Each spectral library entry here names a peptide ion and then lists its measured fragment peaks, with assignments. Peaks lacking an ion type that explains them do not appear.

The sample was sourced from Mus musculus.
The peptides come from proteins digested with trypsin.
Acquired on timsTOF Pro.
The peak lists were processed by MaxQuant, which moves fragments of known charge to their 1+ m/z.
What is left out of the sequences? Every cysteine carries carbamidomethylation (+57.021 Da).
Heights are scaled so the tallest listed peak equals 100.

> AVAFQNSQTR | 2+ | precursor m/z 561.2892
BEGIN PEAKS
(242.149 1) [b3]
(276.133 3) [internal FQ]
(389.217 4) [b4]
(432.207 3) [y7-NH3^2]
(440.716 3) [y7^2]
(491.257 8) [y4]
(605.301 27) [y5]
(716.337 3) [y6-NH3]
(733.360 40) [y6]
(846.410 1) [b8]
(863.404 2) [y7-NH3]
(880.426 35) [y7]
(933.444 10) [y8-H2O]
(951.464 63) [y8]
(1050.532 2) [y9]
(1121.573 100) [precursor]
END PEAKS
Match confidence: very high, 99%